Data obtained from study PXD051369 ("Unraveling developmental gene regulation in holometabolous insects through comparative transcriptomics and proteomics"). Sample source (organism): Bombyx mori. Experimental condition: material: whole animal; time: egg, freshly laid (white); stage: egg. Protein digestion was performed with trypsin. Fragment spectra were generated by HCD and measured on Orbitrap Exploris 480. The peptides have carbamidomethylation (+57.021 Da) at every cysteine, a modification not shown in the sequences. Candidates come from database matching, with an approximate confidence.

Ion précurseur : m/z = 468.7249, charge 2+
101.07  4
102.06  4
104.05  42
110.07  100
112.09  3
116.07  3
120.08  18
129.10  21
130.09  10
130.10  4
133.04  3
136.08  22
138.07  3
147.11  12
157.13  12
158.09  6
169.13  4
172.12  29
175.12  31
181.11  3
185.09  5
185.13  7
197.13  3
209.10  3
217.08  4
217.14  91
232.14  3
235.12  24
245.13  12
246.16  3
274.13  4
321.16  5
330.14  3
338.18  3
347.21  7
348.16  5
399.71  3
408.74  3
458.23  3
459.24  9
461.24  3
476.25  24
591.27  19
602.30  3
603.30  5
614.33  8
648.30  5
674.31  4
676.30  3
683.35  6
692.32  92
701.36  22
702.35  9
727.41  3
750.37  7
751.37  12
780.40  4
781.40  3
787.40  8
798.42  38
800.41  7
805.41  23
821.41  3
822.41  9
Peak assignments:
175.12  y1
246.16  y2
347.21  y3
476.25  y4
591.27  y5
692.32  y6
805.41  y7
245.13  b2
158.09  y1-NH3
458.23  y4-H2O
674.31  y6-H2O
787.40  y7-H2O
217.14  a2
217.08  int TD
102.06  imm(E)
104.05  imm(M)
112.09  imm(R-NH3)
Sequence: MLTDETAR (prob. 0.99)
Mods: none | Cleavages seen: 7 of 7 | Observed mass: 935.435 Da